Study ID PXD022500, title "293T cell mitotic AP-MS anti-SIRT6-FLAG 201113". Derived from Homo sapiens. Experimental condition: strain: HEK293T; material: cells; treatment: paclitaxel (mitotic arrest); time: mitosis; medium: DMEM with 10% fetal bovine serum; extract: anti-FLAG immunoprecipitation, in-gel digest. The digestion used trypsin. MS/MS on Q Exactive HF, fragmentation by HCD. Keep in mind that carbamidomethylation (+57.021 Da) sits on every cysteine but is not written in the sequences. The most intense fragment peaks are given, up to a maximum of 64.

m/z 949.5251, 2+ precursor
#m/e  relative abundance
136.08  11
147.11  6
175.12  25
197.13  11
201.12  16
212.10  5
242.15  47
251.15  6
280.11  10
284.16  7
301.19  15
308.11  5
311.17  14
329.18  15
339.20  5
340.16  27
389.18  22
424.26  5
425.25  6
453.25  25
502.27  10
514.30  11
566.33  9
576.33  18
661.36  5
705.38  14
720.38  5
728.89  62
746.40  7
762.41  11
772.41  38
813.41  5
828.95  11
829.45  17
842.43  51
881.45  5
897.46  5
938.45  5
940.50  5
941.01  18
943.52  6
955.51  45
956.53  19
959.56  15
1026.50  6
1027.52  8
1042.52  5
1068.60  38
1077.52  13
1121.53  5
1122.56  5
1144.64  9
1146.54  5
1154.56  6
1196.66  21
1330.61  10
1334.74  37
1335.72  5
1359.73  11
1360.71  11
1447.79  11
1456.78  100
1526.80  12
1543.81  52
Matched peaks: 136.08 immonium Y, 175.12 y1, 201.12 internal LS, 242.15 b3, 251.15 internal LH, 389.18 internal PYQ, 424.26 b5-18, 576.33 y4, 705.38 y5, 720.38 y11-17^2+, 728.89 y11^2+, 772.41 y12^2+, 813.41 b8-17, 828.95 y13^2+, 829.45 y13^2+ iso1, 842.43 y6, 941.01 parent-17^2+, 943.52 b9, 955.51 y7, 1068.60 y8, 1196.66 y9, 1359.73 y10, 1456.78 y11, 1543.81 y12
Match: AGLLSPYQILHECLKR
Confidence: 0.99
Share of listed intensity explained: 61%; Bonds covered: 11 of 15; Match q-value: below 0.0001; Precursor neutral mass: 1897.036 Da; Residues the ladder does not order: A1-L3, C13-K15